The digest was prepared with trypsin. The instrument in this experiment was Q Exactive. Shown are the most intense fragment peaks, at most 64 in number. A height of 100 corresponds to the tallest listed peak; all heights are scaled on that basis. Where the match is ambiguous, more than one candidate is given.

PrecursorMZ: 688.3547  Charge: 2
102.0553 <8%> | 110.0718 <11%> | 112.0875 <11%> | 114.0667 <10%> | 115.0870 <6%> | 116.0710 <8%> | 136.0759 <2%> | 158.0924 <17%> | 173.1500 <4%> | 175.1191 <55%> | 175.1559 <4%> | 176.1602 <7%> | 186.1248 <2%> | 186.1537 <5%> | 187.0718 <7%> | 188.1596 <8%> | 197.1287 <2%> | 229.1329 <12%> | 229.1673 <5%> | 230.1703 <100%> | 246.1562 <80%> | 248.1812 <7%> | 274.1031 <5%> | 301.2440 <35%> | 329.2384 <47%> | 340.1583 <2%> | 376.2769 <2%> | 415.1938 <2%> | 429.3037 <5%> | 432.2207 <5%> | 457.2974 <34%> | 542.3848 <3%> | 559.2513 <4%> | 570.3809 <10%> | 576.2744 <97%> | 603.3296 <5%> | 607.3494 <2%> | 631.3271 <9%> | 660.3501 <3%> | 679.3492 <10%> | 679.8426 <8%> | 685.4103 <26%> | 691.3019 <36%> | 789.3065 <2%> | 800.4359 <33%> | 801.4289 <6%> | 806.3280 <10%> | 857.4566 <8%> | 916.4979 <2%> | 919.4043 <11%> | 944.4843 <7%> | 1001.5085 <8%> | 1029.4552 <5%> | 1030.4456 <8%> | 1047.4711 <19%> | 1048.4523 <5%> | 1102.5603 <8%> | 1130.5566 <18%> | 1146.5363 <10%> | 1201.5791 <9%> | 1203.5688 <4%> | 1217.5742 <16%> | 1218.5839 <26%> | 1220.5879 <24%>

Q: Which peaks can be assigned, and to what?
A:
102.0553 → immonium E
112.0875 → immonium R-NH3
158.0924 → y1-NH3
175.1191 → y1
187.0718 → int(GE)
229.1329 → y2-NH3
230.1703 → tag ion
246.1562 → y2
274.1031 → int(SGE)
301.2440 → a1
329.2384 → b1
415.1938 → y4-NH3
429.3037 → a2
432.2207 → y4
457.2974 → b2
542.3848 → a3
559.2513 → y6-NH3
570.3809 → b3
576.2744 → y6
679.3492 → prec-H2O 2+
679.8426 → prec-NH3 2+
685.4103 → b4
691.3019 → y7
789.3065 → y8-NH3
800.4359 → b5
806.3280 → y8
857.4566 → b6
916.4979 → a7
919.4043 → y9
944.4843 → b7
1001.5085 → b8
1029.4552 → y10-H2O
1030.4456 → y10-NH3
1047.4711 → y10
1102.5603 → a9
1130.5566 → b9

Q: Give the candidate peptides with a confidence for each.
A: {"[TMT6plex]-VQIDDGSGEAR": "near certain, 99%"}

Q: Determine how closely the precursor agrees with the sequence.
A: The computed m/z is 688.3544; the error is therefore +0.5 ppm.

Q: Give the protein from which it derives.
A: Complement C3 (C3, A0ABI8ASK7), residues 291 to 301.

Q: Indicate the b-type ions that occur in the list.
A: b1, b2, b3, b4, b5, b6, b7, b8 and b9.

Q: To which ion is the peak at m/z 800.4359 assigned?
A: m/z 800.4359 is b5: the first 5 residues (VQIDD), charge 1+.